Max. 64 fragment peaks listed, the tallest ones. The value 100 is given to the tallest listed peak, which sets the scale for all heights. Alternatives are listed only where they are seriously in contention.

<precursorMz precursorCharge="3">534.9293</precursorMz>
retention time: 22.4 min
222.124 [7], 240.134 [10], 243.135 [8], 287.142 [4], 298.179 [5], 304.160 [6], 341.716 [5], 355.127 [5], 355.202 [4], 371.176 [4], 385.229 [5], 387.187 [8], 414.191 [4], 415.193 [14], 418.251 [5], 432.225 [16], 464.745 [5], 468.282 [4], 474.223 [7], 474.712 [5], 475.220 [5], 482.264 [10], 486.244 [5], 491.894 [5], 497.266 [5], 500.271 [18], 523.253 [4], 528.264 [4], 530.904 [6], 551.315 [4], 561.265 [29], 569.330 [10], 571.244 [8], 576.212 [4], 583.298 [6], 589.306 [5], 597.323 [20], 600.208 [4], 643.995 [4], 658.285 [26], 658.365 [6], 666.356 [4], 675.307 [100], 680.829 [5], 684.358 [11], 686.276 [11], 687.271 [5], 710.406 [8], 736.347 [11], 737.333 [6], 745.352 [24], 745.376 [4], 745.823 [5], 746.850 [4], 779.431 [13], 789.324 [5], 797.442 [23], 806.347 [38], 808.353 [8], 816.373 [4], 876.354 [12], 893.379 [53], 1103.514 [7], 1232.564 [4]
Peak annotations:
- y2 +ER, 304.160
- y3 +Q, 432.225
- y4 +E, 561.265
- y5 +N, 675.307
- y6 +M, 806.347
- y7 +S, 893.379
- y9 +PI, 1103.514
- y10 +E, 1232.564
- y11++ +K, 680.829
- y12++ +E, 745.352
- b2 +IE, 243.135
- b4 +KE, 500.271
- b5 +P, 597.323
- b6 +I, 710.406
- b7 +S, 797.442
- b8++ +M, 464.745
- y3-NH3, 415.193
- y5-NH3, 658.285
- y6-NH3, 789.324
- y7-NH3, 876.354
- y12-H2O++, 736.347
- b4-H2O, 482.264
- b7-H2O, 779.431
- a5, 569.330
- internal PIS, 298.179
- internal EKE, 387.187
- internal KEPI, 468.282
Rank 1: IEKEPISMNEQER
Match confidence: very high, 99%
Share of listed intensity explained: 70%; Cleavages seen: 11 of 12; Source protein: SH3 domain-containing protein (XAT740_LOCUS54188, A0A816EDA3); Order taken from the database: E12-R13

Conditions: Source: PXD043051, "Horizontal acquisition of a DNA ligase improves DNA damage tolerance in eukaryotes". Organism: Adineta vaga. Sample conditions: material: whole animal soluble protein extract. Protein digestion was performed with trypsin. The spectra were recorded on timsTOF Pro.